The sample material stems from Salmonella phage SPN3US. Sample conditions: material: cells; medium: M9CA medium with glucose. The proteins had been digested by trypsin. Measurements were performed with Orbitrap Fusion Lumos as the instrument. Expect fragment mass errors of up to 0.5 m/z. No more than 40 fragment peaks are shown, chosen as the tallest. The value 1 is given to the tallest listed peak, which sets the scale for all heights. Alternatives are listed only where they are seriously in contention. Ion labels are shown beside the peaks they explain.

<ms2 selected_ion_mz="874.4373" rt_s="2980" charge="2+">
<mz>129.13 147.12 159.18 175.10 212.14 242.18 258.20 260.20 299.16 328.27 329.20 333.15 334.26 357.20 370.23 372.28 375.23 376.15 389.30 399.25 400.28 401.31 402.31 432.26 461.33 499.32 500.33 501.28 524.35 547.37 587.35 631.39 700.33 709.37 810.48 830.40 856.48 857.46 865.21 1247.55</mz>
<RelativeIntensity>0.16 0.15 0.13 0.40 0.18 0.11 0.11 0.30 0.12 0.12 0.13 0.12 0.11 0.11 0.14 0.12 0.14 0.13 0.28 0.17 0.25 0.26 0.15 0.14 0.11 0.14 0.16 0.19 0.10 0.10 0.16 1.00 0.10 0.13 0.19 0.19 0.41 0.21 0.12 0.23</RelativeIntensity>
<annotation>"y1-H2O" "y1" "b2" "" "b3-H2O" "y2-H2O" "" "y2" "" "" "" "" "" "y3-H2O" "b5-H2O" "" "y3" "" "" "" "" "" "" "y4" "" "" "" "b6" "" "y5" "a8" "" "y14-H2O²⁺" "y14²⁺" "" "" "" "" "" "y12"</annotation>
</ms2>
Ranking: {"ASATGLGGTDQ[Deamidated]KIDGDLK": 0.75}
Precursor neutral mass: 1746.860 Da